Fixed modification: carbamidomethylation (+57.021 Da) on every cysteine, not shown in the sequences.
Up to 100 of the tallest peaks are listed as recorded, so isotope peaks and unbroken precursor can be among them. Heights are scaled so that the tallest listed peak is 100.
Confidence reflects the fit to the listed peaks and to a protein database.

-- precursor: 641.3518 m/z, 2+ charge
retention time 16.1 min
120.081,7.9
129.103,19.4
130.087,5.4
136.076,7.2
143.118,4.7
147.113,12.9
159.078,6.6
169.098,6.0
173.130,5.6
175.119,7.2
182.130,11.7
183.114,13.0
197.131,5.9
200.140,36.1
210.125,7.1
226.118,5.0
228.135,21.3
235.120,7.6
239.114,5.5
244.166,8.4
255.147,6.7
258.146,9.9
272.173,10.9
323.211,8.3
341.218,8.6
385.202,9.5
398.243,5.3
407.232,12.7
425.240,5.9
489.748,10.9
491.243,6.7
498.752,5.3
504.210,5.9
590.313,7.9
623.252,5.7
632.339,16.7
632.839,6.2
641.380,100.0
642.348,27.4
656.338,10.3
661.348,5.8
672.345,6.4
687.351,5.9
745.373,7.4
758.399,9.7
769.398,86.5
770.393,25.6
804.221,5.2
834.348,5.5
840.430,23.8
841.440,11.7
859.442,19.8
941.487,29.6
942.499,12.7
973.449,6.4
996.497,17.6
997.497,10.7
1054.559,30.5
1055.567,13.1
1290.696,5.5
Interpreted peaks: 159.078 -> internal SA; 169.098 -> internal AP; 175.119 -> y1+; 200.140 -> a2+; 210.125 -> b2-H2O+; 226.118 -> internal QP; 228.135 -> b2+; 255.147 -> y2-NH3+; 272.173 -> y2+; 323.211 -> b3-H2O+; 341.218 -> b3+; 385.202 -> y8++; 425.240 -> b4-NH3+; 632.339 -> prec-H2O++; 632.839 -> prec-H2O++ 13C; 672.345 -> y7+; 769.398 -> y8+; 840.430 -> y9+; 841.440 -> y9+ 13C; 941.487 -> y10+; 1054.559 -> y11+; 1055.567 -> y11+ 13C
Best match: QVLTAPGSAGQPR (0.99)
PTMs: none
Calculated mass: 1280.6837 Da
Precursor error: +4.2 ppm
Matched intensity: 44%
Backbone bonds with an ion: 7 of 12
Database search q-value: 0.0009
Source protein: Kelch domain-containing protein 4 (KLHDC4, Q8TBB5)
Protein's organism: Homo sapiens
Residues the ladder does not order: Q1-V2, G7-Q11

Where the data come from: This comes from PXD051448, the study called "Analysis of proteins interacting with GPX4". The origin of the sample is Homo sapiens. Proteolytic enzyme: trypsin. Fragmentation: HCD; instrument: LTQ Orbitrap.